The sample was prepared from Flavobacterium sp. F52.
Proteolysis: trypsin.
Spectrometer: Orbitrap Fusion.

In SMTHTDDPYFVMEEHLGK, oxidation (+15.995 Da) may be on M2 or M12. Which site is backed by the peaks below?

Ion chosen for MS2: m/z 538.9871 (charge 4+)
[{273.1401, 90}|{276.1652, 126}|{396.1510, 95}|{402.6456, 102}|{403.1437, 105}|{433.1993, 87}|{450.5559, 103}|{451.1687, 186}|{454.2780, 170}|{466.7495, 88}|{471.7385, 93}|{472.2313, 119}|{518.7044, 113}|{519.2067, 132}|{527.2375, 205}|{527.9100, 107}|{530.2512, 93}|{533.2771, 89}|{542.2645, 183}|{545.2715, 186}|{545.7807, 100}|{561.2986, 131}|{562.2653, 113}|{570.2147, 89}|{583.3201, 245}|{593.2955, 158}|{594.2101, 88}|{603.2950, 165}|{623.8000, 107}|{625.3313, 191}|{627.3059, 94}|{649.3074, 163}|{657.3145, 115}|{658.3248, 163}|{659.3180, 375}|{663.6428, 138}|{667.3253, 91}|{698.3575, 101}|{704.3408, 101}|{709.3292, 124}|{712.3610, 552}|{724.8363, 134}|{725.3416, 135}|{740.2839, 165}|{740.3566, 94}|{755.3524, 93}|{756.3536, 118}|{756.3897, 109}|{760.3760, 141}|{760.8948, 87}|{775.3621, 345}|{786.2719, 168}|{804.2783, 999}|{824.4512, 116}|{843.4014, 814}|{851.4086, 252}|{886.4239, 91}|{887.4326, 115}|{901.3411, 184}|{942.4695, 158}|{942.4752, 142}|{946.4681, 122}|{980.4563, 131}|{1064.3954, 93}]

The ions y13^3 at 527.2375, b7 at 804.2783 and y7 at 843.4014 fit M2 and not M12. M2 carries the modification: SM[+15.9949]THTDDPYFVMEEHLGK.

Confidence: 99%
Ions assigned: 804.2783 b7, 843.4014 y7, 712.3610 y6, 583.3201 y5, 527.2375 y13^3, 545.2715 y9^2, 451.1687 b8^2, 901.3411 b8, 454.2780 y4, 786.2719 b7-H2O, 740.2839 b7-CH4SO, 942.4695 y8, 403.1437 b7^2 isotope, 450.5559 y11^3, 402.6456 b7^2, 396.1510 internal EEH, 471.7385 y8^2, 1064.3954 b9